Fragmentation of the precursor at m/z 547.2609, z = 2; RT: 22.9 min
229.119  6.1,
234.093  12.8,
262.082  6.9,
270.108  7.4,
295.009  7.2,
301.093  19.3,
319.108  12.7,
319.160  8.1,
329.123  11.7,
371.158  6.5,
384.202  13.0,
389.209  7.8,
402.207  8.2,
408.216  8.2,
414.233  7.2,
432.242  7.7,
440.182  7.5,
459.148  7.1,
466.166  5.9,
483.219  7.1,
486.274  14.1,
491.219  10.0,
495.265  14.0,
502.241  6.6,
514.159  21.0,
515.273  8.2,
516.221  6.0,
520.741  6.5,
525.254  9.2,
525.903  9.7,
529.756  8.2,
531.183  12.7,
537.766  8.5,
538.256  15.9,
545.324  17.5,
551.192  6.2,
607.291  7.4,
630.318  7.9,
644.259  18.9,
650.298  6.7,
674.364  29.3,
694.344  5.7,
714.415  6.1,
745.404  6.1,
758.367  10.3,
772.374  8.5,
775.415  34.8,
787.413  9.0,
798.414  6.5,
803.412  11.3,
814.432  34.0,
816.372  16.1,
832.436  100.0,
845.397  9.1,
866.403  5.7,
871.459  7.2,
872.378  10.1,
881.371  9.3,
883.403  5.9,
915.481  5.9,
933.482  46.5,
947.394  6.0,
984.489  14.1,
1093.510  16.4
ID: C(+57.02)TGTEIIDGK
Probability correct: 99%
Lower-ranked matches: -
Calculated monoisotopic mass: 1092.5121 Da
Matched intensity: 52%
Bond coverage: 8 of 9
Precursor neutral mass: 1092.507 Da
Order not fixed by the main ion series: D8-G9
Peak annotations: a2 234.09; b2 262.08; b3-H2O 301.09; b3 319.11; y3 319.16; y4-H2O 414.23; y4 432.24; b5-H2O 531.18; precursor-H2O 2+ 538.26; y5 545.32; b6-H2O 644.26; y6 674.36; y7 775.42; y8-H2O 814.43; y8 832.44; b8-H2O 872.38; y9-H2O 915.48; y9 933.48; b9 947.39; precursor 1093.51

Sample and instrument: The peptides come from proteins digested with trypsin. Acquired on timsTOF Pro.